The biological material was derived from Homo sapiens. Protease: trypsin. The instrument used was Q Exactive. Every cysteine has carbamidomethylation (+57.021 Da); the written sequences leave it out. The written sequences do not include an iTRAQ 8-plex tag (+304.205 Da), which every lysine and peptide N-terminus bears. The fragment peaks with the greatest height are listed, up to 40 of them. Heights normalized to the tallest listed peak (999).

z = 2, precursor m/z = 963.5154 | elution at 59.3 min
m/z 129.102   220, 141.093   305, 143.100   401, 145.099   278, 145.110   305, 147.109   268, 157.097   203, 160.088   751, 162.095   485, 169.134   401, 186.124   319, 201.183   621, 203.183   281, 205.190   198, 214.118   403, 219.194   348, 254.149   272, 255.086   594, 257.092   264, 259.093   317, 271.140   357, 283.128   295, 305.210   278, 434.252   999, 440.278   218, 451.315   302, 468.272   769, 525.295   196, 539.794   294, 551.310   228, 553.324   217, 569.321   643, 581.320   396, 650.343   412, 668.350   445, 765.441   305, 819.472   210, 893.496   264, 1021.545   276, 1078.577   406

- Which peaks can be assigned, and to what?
  y2 283.128; b1 468.272; b2 569.321; b4 765.441; b5 893.496; b6 1021.545; b7 1078.577; b2-H2O 551.310; a1 440.278; int. GPV 254.149; int. GVN 271.140; tag ion 305.210

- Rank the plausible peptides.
  YTPVQQGPVGVNVTY (confident, 99%)

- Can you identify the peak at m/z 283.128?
  m/z 283.128 represents y2, namely the last 2 residues (TY), charge 1+.